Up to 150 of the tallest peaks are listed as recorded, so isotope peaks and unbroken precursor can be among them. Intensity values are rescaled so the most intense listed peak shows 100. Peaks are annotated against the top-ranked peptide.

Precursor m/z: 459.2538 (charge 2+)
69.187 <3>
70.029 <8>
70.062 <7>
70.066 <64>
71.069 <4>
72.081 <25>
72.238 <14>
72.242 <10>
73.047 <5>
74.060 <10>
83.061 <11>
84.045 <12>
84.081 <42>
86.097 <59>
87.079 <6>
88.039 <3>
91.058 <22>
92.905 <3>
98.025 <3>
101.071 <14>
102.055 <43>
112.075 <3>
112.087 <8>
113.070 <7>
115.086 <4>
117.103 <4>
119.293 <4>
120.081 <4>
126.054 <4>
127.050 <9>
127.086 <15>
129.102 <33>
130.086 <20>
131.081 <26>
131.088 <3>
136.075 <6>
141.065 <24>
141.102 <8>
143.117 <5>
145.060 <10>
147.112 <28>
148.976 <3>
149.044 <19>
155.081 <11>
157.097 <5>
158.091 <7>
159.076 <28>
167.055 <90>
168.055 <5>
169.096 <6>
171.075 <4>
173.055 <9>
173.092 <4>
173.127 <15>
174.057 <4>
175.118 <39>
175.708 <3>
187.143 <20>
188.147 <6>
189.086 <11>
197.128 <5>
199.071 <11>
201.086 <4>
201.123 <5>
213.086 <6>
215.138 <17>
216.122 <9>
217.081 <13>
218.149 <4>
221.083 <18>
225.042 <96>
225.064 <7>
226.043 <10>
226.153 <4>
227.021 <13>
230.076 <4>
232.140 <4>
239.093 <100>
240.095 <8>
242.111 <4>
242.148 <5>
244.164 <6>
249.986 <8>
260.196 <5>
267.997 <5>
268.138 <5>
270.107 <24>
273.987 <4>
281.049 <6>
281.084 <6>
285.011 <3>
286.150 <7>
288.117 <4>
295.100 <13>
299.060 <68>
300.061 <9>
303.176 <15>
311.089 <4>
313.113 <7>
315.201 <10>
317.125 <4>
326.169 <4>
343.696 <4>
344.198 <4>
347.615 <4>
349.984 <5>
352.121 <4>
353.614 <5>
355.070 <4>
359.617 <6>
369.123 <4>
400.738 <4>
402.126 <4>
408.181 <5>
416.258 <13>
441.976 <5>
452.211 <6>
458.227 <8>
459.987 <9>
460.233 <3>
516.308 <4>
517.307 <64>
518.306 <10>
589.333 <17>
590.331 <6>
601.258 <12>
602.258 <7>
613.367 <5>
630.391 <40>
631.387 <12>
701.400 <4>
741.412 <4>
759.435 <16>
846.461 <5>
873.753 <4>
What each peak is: 175.12 = y(1)+, 303.18 = y(2)+, 416.26 = y(3)+, 517.31 = y(4)+, 630.39 = y(5)+, 759.44 = y(6)+, 846.46 = y(7)+, 159.08 = b(2)+, 288.12 = b(3)+, 158.09 = y(1)-NH3+, 286.15 = y(2)-NH3+, 613.37 = y(5)-NH3+, 141.07 = b(2)-H2O+, 270.11 = b(3)-H2O+, 131.08 = a(2)+, 74.06 = Imm-T, 84.05 = Imm-E-H2O, 86.10 = Imm-L/I, 101.07 = Imm-Q, 102.06 = Imm-E, 112.09 = Imm-R-NH3, 518.31 = y(4)+ 13C
Top hit: ASELTLQR (confidence 99%)
Modified residues: none
Molecular formula: C38H68N12O14
Calculated monoisotopic mass: 916.4978 Da
Backbone bonds with an ion: 7 of 7
Protein: histidine kinase (NITMOv2_0513, A0A0K2G7X2)
Location: 565-572
Observed mass: 916.493 Da

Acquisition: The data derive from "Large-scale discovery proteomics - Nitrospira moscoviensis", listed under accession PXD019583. The sample material stems from Nitrospira moscoviensis. Experimental condition: run type: fraction series; strain: M-1; genome: NZ_CP011801.1; material: cells; medium: NOB mineral salts medium with nitrite; setting: membrane bioreactor, steady state; extract: soluble protein fraction, high pH reversed-phase fractionated; fraction: high pH fraction 2. The sample was digested using trypsin. Mass spectrometer: Q Exactive.